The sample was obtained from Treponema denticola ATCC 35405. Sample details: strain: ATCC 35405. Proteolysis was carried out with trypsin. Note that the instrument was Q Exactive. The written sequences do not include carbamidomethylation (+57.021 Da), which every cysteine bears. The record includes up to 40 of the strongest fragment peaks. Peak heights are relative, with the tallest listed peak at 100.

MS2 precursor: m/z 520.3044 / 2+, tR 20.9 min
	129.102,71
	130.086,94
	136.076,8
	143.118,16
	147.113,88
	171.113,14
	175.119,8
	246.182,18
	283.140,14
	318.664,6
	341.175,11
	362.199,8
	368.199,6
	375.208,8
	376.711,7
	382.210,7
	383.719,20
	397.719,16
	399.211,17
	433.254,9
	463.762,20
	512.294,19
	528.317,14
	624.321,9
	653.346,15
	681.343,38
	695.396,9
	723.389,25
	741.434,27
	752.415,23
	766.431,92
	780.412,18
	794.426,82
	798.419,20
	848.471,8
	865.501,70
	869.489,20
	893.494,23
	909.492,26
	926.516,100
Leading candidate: IGQGRPNAVK
Conf.: 99%
Modified residues: none
Molecular formula: C44H78N16O13
Monoisotopic mass: 1038.5934 Da
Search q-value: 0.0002
Source protein: Protein RecA (recA, P62221)
Organism: Treponema denticola
Observed mass: 1038.594 Da
Residues whose order the peaks leave open: G4-R5, P6-N7
Annotated peaks: 926.516 is y(9); 130.086 is y(1)-17; 766.431 is a(8); 147.113 is y(1); 794.426 is b(8); 129.102 is y(1)-18; 865.501 is a(9); 741.434 is y(7); 909.492 is y(9)-17; 723.389 is b(7); 893.494 is b(9); 869.489 is y(8); 463.762 is y(9)^2+; 512.294 is b(5); 246.182 is y(2); 399.211 is internal GQGR; 397.719 is b(8)^2+; 143.118 is a(2); 528.317 is y(5); 171.113 is b(2); 283.140 is internal PNA; 695.396 is a(7); 362.199 is b(7)^2+; 382.210 is internal PNAV